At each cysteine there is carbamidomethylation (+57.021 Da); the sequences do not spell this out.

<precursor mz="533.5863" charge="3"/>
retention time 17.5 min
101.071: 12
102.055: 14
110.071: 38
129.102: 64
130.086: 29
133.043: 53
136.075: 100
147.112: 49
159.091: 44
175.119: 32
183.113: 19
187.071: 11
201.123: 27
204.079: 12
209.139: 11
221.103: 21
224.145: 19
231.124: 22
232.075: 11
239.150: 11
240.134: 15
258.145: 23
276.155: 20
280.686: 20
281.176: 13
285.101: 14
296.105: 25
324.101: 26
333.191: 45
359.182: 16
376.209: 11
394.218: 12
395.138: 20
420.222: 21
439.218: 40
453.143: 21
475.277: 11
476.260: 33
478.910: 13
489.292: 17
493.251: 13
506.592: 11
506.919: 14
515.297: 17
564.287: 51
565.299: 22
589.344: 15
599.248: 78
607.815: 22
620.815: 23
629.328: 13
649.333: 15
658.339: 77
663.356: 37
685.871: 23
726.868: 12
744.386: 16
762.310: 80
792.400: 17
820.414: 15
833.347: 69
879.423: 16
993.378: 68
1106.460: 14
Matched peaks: 101.071: a1+, 102.055: E immonium, 110.071: H immonium, 129.102: y1-H2O+, 130.086: y1-NH3+, 133.043: C(cam) immonium, 136.075: Y immonium, 147.112: y1+, 204.079: int(CA-CO), 232.075: int(CA), 239.150: b2-H2O+, 240.134: b2-NH3+, 258.145: y2-H2O+, 276.155: y2+, 296.105: int(YC-CO), 324.101: int(YC), 376.209: b3-H2O+, 394.218: b3+, 395.138: int(CAY), 439.218: y3+, 453.143: int(CYE), 475.277: b4-H2O+, 476.260: b4-NH3+, 589.344: b5-NH3+, 599.248: y4+, 762.310: y5+, 820.414: b7-NH3+, 833.347: y6+, 993.378: y7+, 1106.460: y8+
Candidate peptides:
1. QKHVLCAYCYEK [almost certain, 99%]
Theoretical neutral mass: 1597.7381 Da | Error: -0.7 ppm | Species: Homo sapiens | Neutral mass: 1597.737 Da | Order not shown by the fragments: Q1-H3

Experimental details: The sample derives from Homo sapiens. Recorded for this sample: material: right atrium biopsy; clinical group: mitral valve regurgitation; fraction: 3. Enzyme used for proteolysis: trypsin. Spectra were recorded on Q Exactive using HCD fragmentation.